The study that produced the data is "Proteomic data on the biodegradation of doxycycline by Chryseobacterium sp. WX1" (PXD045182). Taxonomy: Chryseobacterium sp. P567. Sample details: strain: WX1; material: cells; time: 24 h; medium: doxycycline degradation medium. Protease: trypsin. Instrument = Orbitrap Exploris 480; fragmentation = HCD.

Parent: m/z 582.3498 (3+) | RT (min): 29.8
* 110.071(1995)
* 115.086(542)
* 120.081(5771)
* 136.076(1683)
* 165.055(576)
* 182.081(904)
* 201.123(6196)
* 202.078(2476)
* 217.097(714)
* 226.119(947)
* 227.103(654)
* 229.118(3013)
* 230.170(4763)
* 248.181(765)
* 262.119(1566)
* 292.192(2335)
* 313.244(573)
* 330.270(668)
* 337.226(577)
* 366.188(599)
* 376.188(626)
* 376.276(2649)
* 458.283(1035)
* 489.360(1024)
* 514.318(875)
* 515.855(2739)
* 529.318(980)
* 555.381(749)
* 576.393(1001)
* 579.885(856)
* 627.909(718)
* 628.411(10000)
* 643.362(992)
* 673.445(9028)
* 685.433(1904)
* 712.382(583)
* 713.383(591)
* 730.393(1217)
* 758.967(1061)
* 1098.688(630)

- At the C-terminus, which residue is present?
  K, lysine.

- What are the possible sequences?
  DIFNPQK(tmt)PSIK(tmt) 0.99

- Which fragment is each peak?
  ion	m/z
y1 +K(tmt)	376.28
y2 +I	489.36
y3 +S	576.39
y4 +P	673.45
y4(2+)	337.23
y5(2+) +K(tmt)	515.86
y6(2+) +Q	579.89
y7(2+) +P	628.41
y8(2+) +N	685.43
y9(2+) +F	758.97
b2 +DI	229.12
b3 +F	376.19
a2	201.12
internal PQ	226.12
internal FN	262.12
imm(F)	120.08
tag ion	230.17